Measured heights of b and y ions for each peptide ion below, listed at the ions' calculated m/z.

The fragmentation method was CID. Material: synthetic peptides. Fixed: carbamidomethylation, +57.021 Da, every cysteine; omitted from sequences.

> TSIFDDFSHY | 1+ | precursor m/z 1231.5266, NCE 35
- 406.172 (Intensität 132) y(3)
- 449.239 (Intensität 6) b(4)
- 553.241 (Intensität 257) y(4)
- 564.266 (Intensität 19) b(5)
- 668.267 (Intensität 363) y(5)
- 679.293 (Intensität 70) b(6)
- 783.294 (Intensität 185) y(6)
- 826.362 (Intensität 57) b(7)
- 913.394 (Intensität 99) b(8)
- 930.363 (Intensität 387) y(7)
- 1043.447 (Intensität 250) y(8)
- 1050.453 (Intensität 999) b(9)
- 1130.479 (Intensität 51) y(9)

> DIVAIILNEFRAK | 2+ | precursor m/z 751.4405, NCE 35
- 218.150 (Intensität 16) y(2)
- 229.118 (Intensität 143) b(2)
- 328.187 (Intensität 346) b(3)
- 374.251 (Intensität 110) y(3)
- 399.224 (Intensität 599) b(4)
- 439.248 (Intensität 31) y(7)++
- 495.790 (Intensität 71) y(8)++
- 512.308 (Intensität 633) b(5)
- 521.319 (Intensität 394) y(4)
- 552.332 (Intensität 150) y(9)++
- 587.851 (Intensität 295) y(10)++
- 625.392 (Intensität 578) b(6)
- 637.385 (Intensität 548) y(11)++
- 642.869 (Intensität 33) b(11)++
- 650.362 (Intensität 600) y(5)
- 678.388 (Intensität 101) b(12)++
- 693.927 (Intensität 174) y(12)++
- 738.476 (Intensität 308) b(7)
- 764.405 (Intensität 819) y(6)
- 852.519 (Intensität 53) b(8)
- 877.489 (Intensität 816) y(7)
- 981.562 (Intensität 110) b(9)
- 990.573 (Intensität 999) y(8)
- 1103.657 (Intensität 321) y(9)
- 1128.630 (Intensität 30) b(10)
- 1174.694 (Intensität 247) y(10)
- 1273.763 (Intensität 46) y(11)
- 1284.731 (Intensität 137) b(11)
- 1355.768 (Intensität 104) b(12)
- 1386.847 (Intensität 2) y(12)

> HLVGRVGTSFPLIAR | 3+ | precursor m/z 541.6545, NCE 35
- 175.119 (Intensität 9) y(1)
- 180.124 (Intensität 1) y(3)++
- 204.124 (Intensität 1) b(4)++
- 246.156 (Intensität 3) y(2)
- 251.150 (Intensität 179) b(2)
- 282.174 (Intensität 9) b(5)++
- 285.192 (Intensität 25) y(5)++
- 331.708 (Intensität 1) b(6)++
- 350.219 (Intensität 15) b(3)
- 358.726 (Intensität 3) y(6)++
- 359.240 (Intensität 16) y(3)
- 360.219 (Intensität 4) b(7)++
- 402.242 (Intensität 2) y(7)++
- 407.240 (Intensität 2) b(4)
- 410.743 (Intensität 8) b(8)++
- 452.766 (Intensität 2) y(8)++
- 454.259 (Intensität 23) b(9)++
- 472.324 (Intensität 16) y(4)
- 481.277 (Intensität 2) y(9)++
- 527.793 (Intensität 51) b(10)++
- 530.811 (Intensität 4) y(10)++
- 563.341 (Intensität 2) b(5)
- 569.377 (Intensität 100) y(5)
- 576.320 (Intensität 11) b(11)++
- 608.862 (Intensität 5) y(11)++
- 632.862 (Intensität 25) b(12)++
- 637.372 (Intensität 129) y(12)++
- 662.410 (Intensität 2) b(6)
- 686.907 (Intensität 999) y(13)++
- 689.404 (Intensität 16) b(13)++
- 716.445 (Intensität 17) y(6)
- 719.431 (Intensität 3) b(7)
- 724.922 (Intensität 19) b(14)++
- 743.449 (Intensität 397) y(14)++
- 803.477 (Intensität 12) y(7)
- 820.479 (Intensität 3) b(8)
- 904.525 (Intensität 3) y(8)
- 907.511 (Intensität 5) b(9)
- 961.547 (Intensität 8) y(9)
- 1054.579 (Intensität 11) b(10)
- 1060.615 (Intensität 8) y(10)
- 1216.716 (Intensität 1) y(11)
- 1264.716 (Intensität 1) b(12)

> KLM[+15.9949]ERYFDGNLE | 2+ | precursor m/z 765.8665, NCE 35
- 242.186 (Intensität 15) b(2)
- 261.145 (Intensität 49) y(2)
- 375.187 (Intensität 18) y(3)
- 389.222 (Intensität 18) b(3)
- 419.218 (Intensität 10) b(6)++
- 432.209 (Intensität 52) y(4)
- 492.752 (Intensität 23) b(7)++
- 507.238 (Intensität 18) y(8)++
- 518.264 (Intensität 40) b(4)
- 547.236 (Intensität 63) y(5)
- 550.266 (Intensität 175) b(8)++
- 578.776 (Intensität 43) b(9)++
- 635.798 (Intensität 243) b(10)++
- 645.277 (Intensität 18) y(10)++
- 674.365 (Intensität 103) b(5)
- 692.340 (Intensität 999) b(11)++
- 694.304 (Intensität 74) y(6)
- 837.429 (Intensität 41) b(6)
- 857.368 (Intensität 21) y(7)
- 984.497 (Intensität 116) b(7)
- 1013.469 (Intensität 105) y(8)
- 1099.524 (Intensität 332) b(8)
- 1142.511 (Intensität 65) y(9)
- 1156.546 (Intensität 21) b(9)
- 1270.589 (Intensität 36) b(10)
- 1289.547 (Intensität 69) y(10)
- 1383.673 (Intensität 18) b(11)
- 1402.631 (Intensität 169) y(11)

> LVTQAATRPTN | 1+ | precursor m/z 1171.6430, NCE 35
- 331.161 (Intensität 8) y(3)
- 442.266 (Intensität 18) b(4)
- 513.303 (Intensität 95) b(5)
- 584.340 (Intensität 56) b(6)
- 588.310 (Intensität 40) y(5)
- 659.347 (Intensität 72) y(6)
- 685.388 (Intensität 58) b(7)
- 730.384 (Intensität 21) y(7)
- 841.489 (Intensität 999) b(8)
- 959.490 (Intensität 48) y(9)
- 1039.589 (Intensität 323) b(10)
- 1058.559 (Intensität 27) y(10)

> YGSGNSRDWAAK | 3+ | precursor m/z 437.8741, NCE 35
- 145.097 (Intensität 1) y(3)++
- 147.113 (Intensität 24) y(1)
- 159.094 (Intensität 2) imm(W)
- 218.150 (Intensität 5) y(2)
- 221.092 (Intensität 115) b(2)
- 238.137 (Intensität 1) y(4)++
- 289.187 (Intensität 6) y(3)
- 308.124 (Intensität 13) b(3)
- 361.664 (Intensität 5) b(7)++
- 365.146 (Intensität 7) b(4)
- 373.701 (Intensität 7) y(6)++
- 417.217 (Intensität 17) y(7)++
- 419.178 (Intensität 43) b(8)++
- 474.238 (Intensität 17) y(8)++
- 475.266 (Intensität 26) y(4)
- 479.188 (Intensität 3) b(5)
- 502.749 (Intensität 65) y(9)++
- 512.218 (Intensität 2) b(9)++
- 546.265 (Intensität 486) y(10)++
- 566.221 (Intensität 64) b(6)
- 574.776 (Intensität 999) y(11)++
- 583.255 (Intensität 7) b(11)++
- 590.293 (Intensität 12) y(5)
- 722.322 (Intensität 1) b(7)
- 746.394 (Intensität 4) y(6)
- 837.349 (Intensität 1) b(8)
- 1094.465 (Intensität 1) b(10)

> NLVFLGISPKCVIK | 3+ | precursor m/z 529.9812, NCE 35
- 180.136 (Intensität 1) y(3)++
- 228.134 (Intensität 70) b(2)
- 260.152 (Intensität 1) y(4)++
- 260.197 (Intensität 1) y(2)
- 324.199 (Intensität 1) y(5)++
- 327.203 (Intensität 67) b(3)
- 359.265 (Intensität 1) y(3)
- 372.725 (Intensität 2) y(6)++
- 416.241 (Intensität 14) y(7)++
- 474.271 (Intensität 5) b(4)
- 501.294 (Intensität 41) y(9)++
- 519.296 (Intensität 8) y(4)
- 557.836 (Intensität 27) y(10)++
- 587.355 (Intensität 11) b(5)
- 615.339 (Intensität 1) b(11)++
- 631.370 (Intensität 365) y(11)++
- 644.377 (Intensität 4) b(6)
- 647.391 (Intensität 1) y(5)
- 664.873 (Intensität 1) b(12)++
- 680.905 (Intensität 999) y(12)++
- 721.415 (Intensität 1) b(13)++
- 737.447 (Intensität 12) y(13)++
- 744.444 (Intensität 5) y(6)
- 757.461 (Intensität 3) b(7)
- 831.476 (Intensität 1) y(7)
- 844.493 (Intensität 1) b(8)
- 1001.581 (Intensität 1) y(9)
- 1069.641 (Intensität 1) b(10)

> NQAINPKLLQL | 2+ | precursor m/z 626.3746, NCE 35
- 243.109 (Intensität 348) b(2)
- 260.160 (Intensität 104) y(2)
- 314.146 (Intensität 423) b(3)
- 356.242 (Intensität 12) y(6)++
- 373.245 (Intensität 48) y(3)
- 413.263 (Intensität 10) y(7)++
- 427.230 (Intensität 413) b(4)
- 440.256 (Intensität 5) b(8)++
- 469.805 (Intensität 13) y(8)++
- 486.329 (Intensität 24) y(4)
- 496.798 (Intensität 54) b(9)++
- 505.324 (Intensität 115) y(9)++
- 541.273 (Intensität 317) b(5)
- 560.827 (Intensität 999) b(10)++
- 614.424 (Intensität 38) y(5)
- 638.326 (Intensität 16) b(6)
- 711.476 (Intensität 446) y(6)
- 766.421 (Intensität 25) b(7)
- 825.519 (Intensität 580) y(7)
- 879.505 (Intensität 120) b(8)
- 938.603 (Intensität 262) y(8)
- 992.589 (Intensität 400) b(9)
- 1009.640 (Intensität 372) y(9)
- 1120.647 (Intensität 24) b(10)

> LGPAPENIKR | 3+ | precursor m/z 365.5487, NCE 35
- 171.113 (Intensität 188) b(2)
- 175.119 (Intensität 5) y(1)
- 208.653 (Intensität 1) y(3)++
- 265.674 (Intensität 14) y(4)++
- 268.166 (Intensität 8) b(3)
- 303.214 (Intensität 4) y(2)
- 330.195 (Intensität 3) y(5)++
- 339.203 (Intensität 34) b(4)
- 378.722 (Intensität 184) y(6)++
- 414.240 (Intensität 84) y(7)++
- 416.298 (Intensität 3) y(3)
- 436.255 (Intensität 1) b(5)
- 462.767 (Intensität 999) y(8)++
- 491.277 (Intensität 536) y(9)++
- 530.341 (Intensität 4) y(4)
- 565.298 (Intensität 3) b(6)
- 659.383 (Intensität 1) y(5)
- 679.341 (Intensität 1) b(7)
- 756.436 (Intensität 13) y(6)
- 792.425 (Intensität 1) b(8)
- 827.473 (Intensität 1) y(7)

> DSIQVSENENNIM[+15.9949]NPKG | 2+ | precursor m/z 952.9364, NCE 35
- 301.187 (Intensität 158) y(3)
- 316.150 (Intensität 13) b(3)
- 415.230 (Intensität 239) y(4)
- 444.209 (Intensität 85) b(4)
- 452.221 (Intensität 7) y(8)++
- 543.277 (Intensität 206) b(5)
- 562.265 (Intensität 496) y(5)
- 630.309 (Intensität 83) b(6)
- 638.285 (Intensität 12) y(11)++
- 675.349 (Intensität 196) y(6)
- 681.801 (Intensität 23) y(12)++
- 731.336 (Intensität 36) y(13)++
- 759.352 (Intensität 78) b(7)
- 789.392 (Intensität 211) y(7)
- 795.365 (Intensität 287) y(14)++
- 851.907 (Intensität 92) y(15)++
- 873.395 (Intensität 120) b(8)
- 895.423 (Intensität 273) y(16)++
- 903.435 (Intensität 346) y(8)
- 915.420 (Intensität 113) b(16)++
- 1002.437 (Intensität 137) b(9)
- 1032.478 (Intensität 172) y(9)
- 1116.480 (Intensität 78) b(10)
- 1146.521 (Intensität 396) y(10)
- 1230.523 (Intensität 86) b(11)
- 1275.563 (Intensität 193) y(11)
- 1343.607 (Intensität 320) b(12)
- 1362.595 (Intensität 999) y(12)
- 1461.664 (Intensität 214) y(13)
- 1490.643 (Intensität 225) b(13)
- 1589.722 (Intensität 21) y(14)
- 1604.686 (Intensität 310) b(14)
- 1701.738 (Intensität 7) b(15)
- 1702.807 (Intensität 6) y(15)

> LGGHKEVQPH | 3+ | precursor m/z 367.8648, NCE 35
- 127.068 (Intensität 1) y(2)++
- 156.077 (Intensität 34) y(1)
- 171.113 (Intensität 34) b(2)
- 183.100 (Intensität 4) b(4)++
- 191.098 (Intensität 3) y(3)++
- 228.134 (Intensität 8) b(3)
- 240.632 (Intensität 7) y(4)++
- 247.148 (Intensität 15) b(5)++
- 253.130 (Intensität 43) y(2)
- 311.669 (Intensität 62) b(6)++
- 361.203 (Intensität 71) b(7)++
- 381.188 (Intensität 24) y(3)
- 425.233 (Intensität 13) b(8)++
- 437.730 (Intensität 64) y(7)++
- 466.241 (Intensität 153) y(8)++
- 473.759 (Intensität 18) b(9)++
- 480.257 (Intensität 24) y(4)
- 493.288 (Intensität 9) b(5)
- 494.752 (Intensität 999) y(9)++
- 609.299 (Intensität 27) y(5)
- 622.331 (Intensität 5) b(6)
- 721.399 (Intensität 1) b(7)
- 737.394 (Intensität 25) y(6)
- 849.458 (Intensität 2) b(8)

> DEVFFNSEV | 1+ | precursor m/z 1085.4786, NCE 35
- 334.161 (Intensität 6) y(3)
- 344.145 (Intensität 55) b(3)
- 448.204 (Intensität 32) y(4)
- 491.214 (Intensität 96) b(4)
- 595.272 (Intensität 240) y(5)
- 638.282 (Intensität 281) b(5)
- 742.341 (Intensität 367) y(6)
- 752.325 (Intensität 253) b(6)
- 839.357 (Intensität 452) b(7)
- 841.409 (Intensität 170) y(7)
- 968.400 (Intensität 999) b(8)
- 970.452 (Intensität 38) y(8)